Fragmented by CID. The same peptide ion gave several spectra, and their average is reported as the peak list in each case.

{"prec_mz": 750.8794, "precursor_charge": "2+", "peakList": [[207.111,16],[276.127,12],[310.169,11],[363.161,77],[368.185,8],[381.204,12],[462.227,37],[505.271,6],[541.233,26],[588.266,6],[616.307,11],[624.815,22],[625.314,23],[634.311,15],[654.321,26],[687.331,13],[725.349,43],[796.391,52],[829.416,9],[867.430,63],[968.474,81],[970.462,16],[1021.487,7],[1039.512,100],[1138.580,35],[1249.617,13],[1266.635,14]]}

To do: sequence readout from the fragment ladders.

A neutral mass of 1499.744 Da follows from the precursor at m/z 750.8794 with charge 2+.

y series, read from the C-terminus, starting from water plus a proton (19.018):
y2 310.169: +291.151 = possibly K + Y
y3 381.204: +71.035 = A
y? 541.233: +160.029 = possibly C + G
y? 654.321: +113.088 = L/I
y? 725.349: +71.028 = A
y? 796.391: +71.042 = A
y? 867.430: +71.039 = A
y? 968.474: +101.044 = T
y? 1039.512: +71.038 = A
y? 1138.580: +99.068 = V
y? 1266.635: +128.055 = Q
Mass difference, last y ion to MH+: 234.12 = possibly A + Y, or F + S, or H + P

Reading the b ions from the N-terminus, with a proton (1.007) as the start:
b? 363.161: +362.154 = a stretch that the mass alone does not identify
b? 462.227: +99.066 = V
b? 634.311: +172.084 = possibly A + T

These steps get as far as <gap 234.12>QVATAAAL<gap 160.029>A<gap 291.151>, leaving the gaps open. Each L may be isoleucine.

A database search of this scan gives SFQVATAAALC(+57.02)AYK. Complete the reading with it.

SF accounts for the 234.12 gap (calc. 234.100).
C(+57.02) accounts for the 160.029 gap (calc. 160.031).
YK accounts for the 291.151 gap (calc. 291.158).
Its calculated mass is 1499.744 Da, and the precursor gives 1499.744.

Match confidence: 99%
Peak annotations: 207.111: a2; 276.127: internal FQ; 310.169: y2; 363.161: b3; 381.204: y3; 462.227: b4; 541.233: y4; 616.307: b6-H2O; 624.815: y12-H2O++; 625.314: y12-NH3++; 634.311: b6; 654.321: y5; 687.331: b7-H2O; 725.349: y6; 796.391: y7; 829.416: b9-H2O; 867.430: y8; 968.474: y9; 1021.487: y10-H2O; 1039.512: y10; 1138.580: y11; 1249.617: y12-NH3; 1266.635: y12